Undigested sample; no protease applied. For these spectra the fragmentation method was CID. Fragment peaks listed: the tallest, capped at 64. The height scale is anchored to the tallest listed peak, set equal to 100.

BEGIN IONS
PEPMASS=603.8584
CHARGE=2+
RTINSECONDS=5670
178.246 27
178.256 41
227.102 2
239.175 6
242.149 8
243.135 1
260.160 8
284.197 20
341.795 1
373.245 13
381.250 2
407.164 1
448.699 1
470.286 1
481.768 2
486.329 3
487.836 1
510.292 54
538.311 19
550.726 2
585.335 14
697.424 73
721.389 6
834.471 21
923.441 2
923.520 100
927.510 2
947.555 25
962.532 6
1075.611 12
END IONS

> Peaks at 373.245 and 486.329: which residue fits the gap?
The interval measures 113.084 and matches leucine or isoleucine (L/I), residue mass 113.084.

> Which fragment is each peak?
m/z 260.160: y2 +QL
m/z 373.245: y3 +L
m/z 486.329: y4 +I
m/z 697.424: y6 +PN
m/z 923.520: y8 +PE
m/z 284.197: b3 +GLL
m/z 381.250: b4 +P
m/z 510.292: b5 +E
m/z 721.389: b7 +PN
m/z 834.471: b8 +I
m/z 947.555: b9 +L
m/z 1075.611: b10 +Q
m/z 242.149: y2-H2O
m/z 243.135: y2-NH3
m/z 227.102: int(PE)

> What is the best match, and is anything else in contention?
GLLPEPNILQL - very high

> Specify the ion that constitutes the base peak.
Peak m/z 923.520 -> y8: the last 8 residues (PEPNILQL), charge 1+.

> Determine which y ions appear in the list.
y2, y3, y4, y6 and y8.